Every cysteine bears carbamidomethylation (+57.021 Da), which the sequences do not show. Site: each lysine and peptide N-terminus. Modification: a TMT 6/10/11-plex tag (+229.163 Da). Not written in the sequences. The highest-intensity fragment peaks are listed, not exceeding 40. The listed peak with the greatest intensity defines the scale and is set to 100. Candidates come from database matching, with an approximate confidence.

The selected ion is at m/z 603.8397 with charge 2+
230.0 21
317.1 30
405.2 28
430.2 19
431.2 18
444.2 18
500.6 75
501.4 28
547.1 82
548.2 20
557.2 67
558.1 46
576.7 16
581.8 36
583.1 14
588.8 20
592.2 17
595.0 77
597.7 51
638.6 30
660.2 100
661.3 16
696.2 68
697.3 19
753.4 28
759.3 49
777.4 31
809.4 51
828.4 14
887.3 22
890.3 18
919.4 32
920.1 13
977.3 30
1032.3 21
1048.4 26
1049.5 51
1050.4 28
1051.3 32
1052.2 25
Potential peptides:
* SLTEVCLR (confidence 99%)
Modifications: only the fixed ones
Calculated mass: 1205.6641 Da
Error: +0.6 ppm
Species: Mus musculus
Peaks accounted for:
317.1 b1
430.2 b2
547.1 y4
548.2 y4 13C
595.0 parent-H2O^2
660.2 b4
661.3 b4 13C
759.3 b5
777.4 y6
890.3 y7
919.4 b6
1032.3 b7

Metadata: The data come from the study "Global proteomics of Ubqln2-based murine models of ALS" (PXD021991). Species listed for the study: Homo sapiens and Mus musculus. Conditions of this sample: material: hippocampus; tmt channels: Ubqln2 knockout and wild type littermates mixed; method: TMT10-plex SPS-MS3, Orbitrap Fusion; fraction: 6. enzyme=trypsin. The data were collected using CID fragmentation. Fragment masses are of low resolution, good to about 0.5 m/z.